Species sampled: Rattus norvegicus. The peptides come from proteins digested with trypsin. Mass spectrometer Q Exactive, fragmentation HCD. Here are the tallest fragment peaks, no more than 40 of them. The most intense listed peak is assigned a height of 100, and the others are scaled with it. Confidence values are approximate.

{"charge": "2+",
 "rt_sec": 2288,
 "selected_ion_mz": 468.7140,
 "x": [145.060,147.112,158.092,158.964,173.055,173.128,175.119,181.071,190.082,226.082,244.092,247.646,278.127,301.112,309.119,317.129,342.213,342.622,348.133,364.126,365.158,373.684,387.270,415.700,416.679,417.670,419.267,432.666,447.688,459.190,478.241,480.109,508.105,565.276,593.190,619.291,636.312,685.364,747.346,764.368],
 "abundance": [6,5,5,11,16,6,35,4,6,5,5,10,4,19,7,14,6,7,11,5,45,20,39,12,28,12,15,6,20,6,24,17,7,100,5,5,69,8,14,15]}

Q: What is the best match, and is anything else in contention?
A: GDQASISCR, 99%

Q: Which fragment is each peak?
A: 175.119 (y1) | 278.127 (y2) | 365.158 (y3) | 478.241 (y4) | 565.276 (y5) | 636.312 (y6) | 764.368 (y7) | 173.055 (b2) | 301.112 (b3) | 158.092 (y1-NH3) | 348.133 (y3-NH3) | 619.291 (y6-NH3) | 747.346 (y7-NH3) | 373.684 (y7-H2O^2) | 145.060 (a2) | 244.092 (int(DQ))